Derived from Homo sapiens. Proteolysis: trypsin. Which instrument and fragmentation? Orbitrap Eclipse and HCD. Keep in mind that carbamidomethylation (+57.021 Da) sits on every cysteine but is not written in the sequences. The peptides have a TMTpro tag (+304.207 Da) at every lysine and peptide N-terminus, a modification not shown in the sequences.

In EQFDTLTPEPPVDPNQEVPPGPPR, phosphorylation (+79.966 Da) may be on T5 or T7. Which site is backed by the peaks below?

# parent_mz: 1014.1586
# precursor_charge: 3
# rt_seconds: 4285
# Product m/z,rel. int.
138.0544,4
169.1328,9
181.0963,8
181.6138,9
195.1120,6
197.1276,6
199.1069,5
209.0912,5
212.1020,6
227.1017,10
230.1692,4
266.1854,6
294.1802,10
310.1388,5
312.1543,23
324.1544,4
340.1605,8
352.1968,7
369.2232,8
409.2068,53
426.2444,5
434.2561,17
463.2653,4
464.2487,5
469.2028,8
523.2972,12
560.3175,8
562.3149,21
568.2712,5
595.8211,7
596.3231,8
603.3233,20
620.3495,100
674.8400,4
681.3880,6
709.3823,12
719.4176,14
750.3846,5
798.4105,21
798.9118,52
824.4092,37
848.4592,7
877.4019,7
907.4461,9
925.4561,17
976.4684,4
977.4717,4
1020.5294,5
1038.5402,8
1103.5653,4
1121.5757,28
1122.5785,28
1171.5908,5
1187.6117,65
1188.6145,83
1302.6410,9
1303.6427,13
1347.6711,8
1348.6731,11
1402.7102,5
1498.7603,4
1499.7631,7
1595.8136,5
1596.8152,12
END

For b5 at 925.4561 and b6 at 1038.5402, T7 gives a match and placement on T5 gives none. Site: T7. Peptide: EQFDTLT[+79.9663]PEPPVDPNQEVPPGPPR.

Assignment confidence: near certain
Interpreted peaks: 169.1328 internal PV-28, 195.1120 internal PP, 197.1276 internal PV, 199.1069 internal PE-28, 209.0912 internal PE-18, 212.1020 internal PN, 227.1017 internal PE, 294.1802 internal PPV, 312.1543 internal PVD, 324.1544 internal PEP, 340.1605 internal PNQ, 352.1968 y3-17, 369.2232 y3, 409.2068 internal PPVD, 426.2444 y4, 434.2561 b1, 469.2028 internal PNQE, 523.2972 y5, 562.3149 b2, 568.2712 internal PNQEV, 603.3233 y6-17, 620.3495 y6, 681.3880 a3, 709.3823 b3, 719.4176 y7, 798.4105 y15^2, 824.4092 b4, 848.4592 y8, 907.4461 b5-18, 925.4561 b5, 1020.5294 b6-18, 1038.5402 b6, 1121.5757 b7-98, 1122.5785 b7-98 M+1, 1187.6117 y11, 1188.6145 y11 M+1, 1302.6410 y12, 1303.6427 y12 M+1, 1347.6711 b9-98, 1348.6731 b9-98 M+1, 1498.7603 y14, 1499.7631 y14 M+1, 1595.8136 y15